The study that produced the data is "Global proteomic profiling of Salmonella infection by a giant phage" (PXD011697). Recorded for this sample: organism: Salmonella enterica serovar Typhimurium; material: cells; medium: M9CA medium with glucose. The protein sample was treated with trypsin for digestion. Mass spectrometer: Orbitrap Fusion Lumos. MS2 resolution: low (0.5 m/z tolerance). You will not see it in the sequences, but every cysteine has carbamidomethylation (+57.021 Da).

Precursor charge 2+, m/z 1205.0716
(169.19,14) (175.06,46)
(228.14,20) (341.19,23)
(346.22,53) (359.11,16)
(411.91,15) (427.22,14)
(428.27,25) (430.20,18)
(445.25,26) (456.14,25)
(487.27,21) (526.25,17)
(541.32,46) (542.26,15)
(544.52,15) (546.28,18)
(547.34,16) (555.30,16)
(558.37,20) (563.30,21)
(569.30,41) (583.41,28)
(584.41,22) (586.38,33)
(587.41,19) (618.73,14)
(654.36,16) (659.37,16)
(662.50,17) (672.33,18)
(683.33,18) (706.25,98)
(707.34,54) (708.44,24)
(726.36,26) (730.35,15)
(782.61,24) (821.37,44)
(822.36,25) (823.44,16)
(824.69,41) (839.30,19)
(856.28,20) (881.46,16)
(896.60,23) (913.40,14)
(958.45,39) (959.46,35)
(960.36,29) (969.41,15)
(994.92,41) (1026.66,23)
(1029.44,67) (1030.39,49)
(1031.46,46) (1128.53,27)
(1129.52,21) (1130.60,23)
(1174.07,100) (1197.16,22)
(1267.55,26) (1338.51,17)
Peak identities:
- y1, 175.06
- b4-18, 341.19
- y3, 346.22
- b4, 359.11
- y4-18, 427.22
- y4-17, 428.27
- y4, 445.25
- b5-17, 456.14
- y5, 546.28
- a6, 558.37
- b6-17, 569.30
- b6, 586.38
- y6, 706.25
- y6 isotope, 707.34
- y14^2+, 782.61
- y7, 821.37
- y7 isotope, 822.36
- y8, 958.45
- y9, 1029.44
- y9 isotope, 1030.39
- y10, 1128.53
- y10 isotope, 1129.52
Peptide call: VGSDNLLM(ox)INAHVAHDCTVGNR
How sure: 99%
Lower-ranked matches: n/a
Mods: oxidation on M8 | Elemental formula: C98H161N33O34S2 | Share of listed intensity explained: 44% | Precursor neutral mass: 2408.129 Da